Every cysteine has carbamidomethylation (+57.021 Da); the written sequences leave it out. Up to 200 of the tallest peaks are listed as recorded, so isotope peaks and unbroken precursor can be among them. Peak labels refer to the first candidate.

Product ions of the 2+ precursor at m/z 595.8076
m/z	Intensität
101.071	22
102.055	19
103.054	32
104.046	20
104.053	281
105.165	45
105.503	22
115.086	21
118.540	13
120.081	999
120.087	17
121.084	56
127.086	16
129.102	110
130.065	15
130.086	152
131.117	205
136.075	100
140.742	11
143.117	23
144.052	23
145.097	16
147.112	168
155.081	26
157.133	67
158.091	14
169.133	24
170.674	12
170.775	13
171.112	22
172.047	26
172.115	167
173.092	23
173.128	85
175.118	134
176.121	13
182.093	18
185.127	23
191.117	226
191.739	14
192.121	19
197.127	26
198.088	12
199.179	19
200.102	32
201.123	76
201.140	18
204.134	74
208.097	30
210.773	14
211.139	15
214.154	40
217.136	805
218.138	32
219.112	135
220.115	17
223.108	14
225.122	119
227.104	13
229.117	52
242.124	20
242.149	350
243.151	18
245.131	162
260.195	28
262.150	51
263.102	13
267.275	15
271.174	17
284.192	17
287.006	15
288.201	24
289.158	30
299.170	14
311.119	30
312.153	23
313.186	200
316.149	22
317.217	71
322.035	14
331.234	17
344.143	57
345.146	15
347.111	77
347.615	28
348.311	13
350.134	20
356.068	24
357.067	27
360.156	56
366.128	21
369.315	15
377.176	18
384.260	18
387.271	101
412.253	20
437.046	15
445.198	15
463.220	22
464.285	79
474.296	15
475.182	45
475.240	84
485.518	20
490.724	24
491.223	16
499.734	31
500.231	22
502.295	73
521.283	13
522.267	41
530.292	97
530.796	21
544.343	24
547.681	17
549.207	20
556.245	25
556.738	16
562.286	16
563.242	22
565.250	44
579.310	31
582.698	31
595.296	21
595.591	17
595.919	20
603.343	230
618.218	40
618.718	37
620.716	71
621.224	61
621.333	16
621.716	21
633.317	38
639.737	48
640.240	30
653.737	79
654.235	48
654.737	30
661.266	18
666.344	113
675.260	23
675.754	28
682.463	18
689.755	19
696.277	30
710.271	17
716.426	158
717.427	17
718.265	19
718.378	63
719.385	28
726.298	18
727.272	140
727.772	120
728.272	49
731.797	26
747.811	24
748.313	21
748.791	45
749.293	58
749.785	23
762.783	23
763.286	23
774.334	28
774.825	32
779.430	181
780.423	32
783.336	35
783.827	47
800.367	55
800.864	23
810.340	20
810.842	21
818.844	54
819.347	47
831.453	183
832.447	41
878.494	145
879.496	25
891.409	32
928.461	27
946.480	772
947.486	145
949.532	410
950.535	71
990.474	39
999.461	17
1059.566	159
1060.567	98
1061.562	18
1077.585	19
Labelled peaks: Imm-M at 104.053, y1-NH3 at 158.091, y1 at 175.118, y1 isotope at 176.121, a2 at 217.136, a2 isotope at 218.138, b2 at 245.131, y2-NH3 at 271.174, y2 at 288.201, internal TDV at 316.149, internal LDD at 344.143, internal LDD isotope at 345.146, b3 at 360.156, y3 at 387.271, b4 at 475.182, y4 at 502.295, y9-H2O^2 at 521.283, y5 at 603.343, y6 at 716.426, y6 isotope at 717.427, y7 at 831.453, y8-H2O at 928.461, y8 at 946.480, y8 isotope at 947.486, y9 at 1059.566, y9 isotope at 1060.567, y9 2nd isotope at 1061.562
First choice: MLDDLTDVLR - confident
Modified residues: none
Formula: C50H87N13O18S
Mass error: -0.5 ppm
Bond coverage: 9 of 9
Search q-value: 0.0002
From protein: Uncharacterized protein (MARPO_0028s0110, A0A2R6X9M6)
Likely co-fragmented peptide: LQAVLSDFLGK [z=2] - y1 at 147.112, y2 at 204.134, b2 at 242.149, b3 at 313.186, y3 at 317.217, b4 at 412.253, y4 at 464.285, y5 at 579.310, y6 at 666.344, y7 at 779.430, y8 at 878.494, y9 at 949.532, y10 at 1077.585

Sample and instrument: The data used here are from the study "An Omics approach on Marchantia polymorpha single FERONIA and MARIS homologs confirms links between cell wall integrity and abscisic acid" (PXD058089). The sample is from Marchantia polymorpha. The study compares Marchantia polymorpha knock-down mutants of the FERONIA homolog (Mpfer-1) and the MARIS homolog (Mpmri-1) with wild-type Tak-1 and Tak-2 by transcriptomics and proteomics. It asks how these cell wall integrity components regulate defense and abscisic acid responses. For digestion, trypsin was used. Acquired on Q Exactive Plus with HCD.